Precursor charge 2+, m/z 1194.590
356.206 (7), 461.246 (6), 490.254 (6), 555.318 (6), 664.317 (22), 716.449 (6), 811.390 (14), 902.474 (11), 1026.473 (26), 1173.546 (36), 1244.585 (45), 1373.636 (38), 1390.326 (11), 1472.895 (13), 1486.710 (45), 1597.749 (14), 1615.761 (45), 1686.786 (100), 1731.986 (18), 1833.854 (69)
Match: LELAQFAELEAFSQFSSDLDK (near certain)
Modified residues: none | Elemental formula: C108H162N24O37 | Monoisotopic mass: 2387.1533 Da | Matched intensity: 88% | Organism: Arabidopsis thaliana
Fragment assignments: y4 = 490.25, b5 = 555.32, y6 = 664.32, y7 = 811.39, b8 = 902.47, y9 = 1026.47, y10 = 1173.55, y11 = 1244.59, y12 = 1373.64, y13 = 1486.71, y14-H2O = 1597.75, y14 = 1615.76, y15 = 1686.79, y16 = 1833.85

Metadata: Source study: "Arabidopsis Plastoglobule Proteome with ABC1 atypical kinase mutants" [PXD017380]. organism=Arabidopsis thaliana. Conditions of this sample: strain: Col-0; time: 2.5 weeks growth; medium: soil, 16 hour photoperiod. Protein digestion was performed with trypsin. Acquisition was done on Q Exactive.